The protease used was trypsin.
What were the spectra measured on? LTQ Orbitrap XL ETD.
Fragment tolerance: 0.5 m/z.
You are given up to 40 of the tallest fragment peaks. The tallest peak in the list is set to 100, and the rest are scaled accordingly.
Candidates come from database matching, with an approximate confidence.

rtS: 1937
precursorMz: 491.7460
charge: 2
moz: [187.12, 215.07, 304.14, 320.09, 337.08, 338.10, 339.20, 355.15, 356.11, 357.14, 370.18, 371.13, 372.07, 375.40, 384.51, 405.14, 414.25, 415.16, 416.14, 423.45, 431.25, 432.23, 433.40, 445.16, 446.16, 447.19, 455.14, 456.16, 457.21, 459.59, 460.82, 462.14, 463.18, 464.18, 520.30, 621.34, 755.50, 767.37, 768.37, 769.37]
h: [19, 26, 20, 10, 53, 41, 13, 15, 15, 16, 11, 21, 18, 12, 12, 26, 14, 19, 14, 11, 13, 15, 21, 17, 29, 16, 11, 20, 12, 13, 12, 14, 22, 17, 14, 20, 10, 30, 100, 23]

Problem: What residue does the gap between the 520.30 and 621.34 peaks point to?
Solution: It works out to 101.04, which fits threonine (T) (residue mass 101.05).

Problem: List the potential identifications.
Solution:
1. ITFTTDER [very likely]

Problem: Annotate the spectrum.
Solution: 187.12 = a2, 215.07 = b2, 304.14 = y2, 445.16 = b4-H2O, 463.18 = b4, 520.30 = y4, 621.34 = y5, 768.37 = y6, 769.37 = y6 isotope

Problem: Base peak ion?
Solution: The signal at m/z 768.37 corresponds to y6, namely the last 6 residues (FTTDER), charge 1+.

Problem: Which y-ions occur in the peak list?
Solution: y2, y4, y5 and y6.

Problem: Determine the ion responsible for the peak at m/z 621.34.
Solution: m/z 621.34 is y5: the last 5 residues (TTDER), charge 1+.

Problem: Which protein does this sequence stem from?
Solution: Short chain 3-hydroxyacyl-CoA dehydrogenase (TCDM_04758, V5BPS0), residues 105 to 112.